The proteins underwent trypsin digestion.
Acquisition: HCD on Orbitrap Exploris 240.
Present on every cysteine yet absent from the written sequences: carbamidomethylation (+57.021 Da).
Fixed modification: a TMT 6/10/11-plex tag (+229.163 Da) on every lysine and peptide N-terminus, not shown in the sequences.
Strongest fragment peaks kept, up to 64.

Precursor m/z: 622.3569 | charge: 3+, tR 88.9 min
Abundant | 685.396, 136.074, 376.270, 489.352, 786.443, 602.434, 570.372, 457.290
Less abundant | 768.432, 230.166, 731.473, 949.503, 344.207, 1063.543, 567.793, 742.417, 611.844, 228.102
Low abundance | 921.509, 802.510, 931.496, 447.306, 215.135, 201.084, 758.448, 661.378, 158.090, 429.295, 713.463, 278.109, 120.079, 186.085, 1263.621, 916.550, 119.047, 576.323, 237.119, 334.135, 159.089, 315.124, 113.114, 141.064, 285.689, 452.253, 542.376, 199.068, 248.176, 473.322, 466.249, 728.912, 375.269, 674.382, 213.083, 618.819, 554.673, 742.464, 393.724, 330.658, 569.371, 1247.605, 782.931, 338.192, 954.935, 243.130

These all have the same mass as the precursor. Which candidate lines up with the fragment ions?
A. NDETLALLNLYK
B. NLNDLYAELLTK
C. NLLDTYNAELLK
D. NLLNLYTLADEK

Answer: C, NLLDTYNAELLK. Matched b and y ions per candidate: 2 for A, 3 for B, 14 for C and 4 for D.

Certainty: very strong, 99%
Fragment annotation:
| m/z | ion |
|---|---|
| 685.396 | b4 |
| 136.074 | Y immonium |
| 376.270 | y1 |
| 489.352 | y2 |
| 786.443 | b5 |
| 602.434 | y3 |
| 570.372 | b3 |
| 457.290 | b2 |
| 768.432 | b5-H2O |
| 230.166 | whole tag |
| 731.473 | y4 |
| 949.503 | b6 |
| 344.207 | b1 |
| 1063.543 | b7 |
| 921.509 | a6 |
| 802.510 | y5 |
| 931.496 | b6-H2O |
| 215.135 | int EL-CO |
| 201.084 | int AE |
| 758.448 | a5 |
| 158.090 | int NA-CO |
| 429.295 | a2 |
| 713.463 | y4-H2O |
| 278.109 | int YN |
| 186.085 | int NA |
| 1263.621 | b9 |
| 916.550 | y6 |
| 315.124 | int NAE |
| 542.376 | a3 |
| 243.130 | int EL |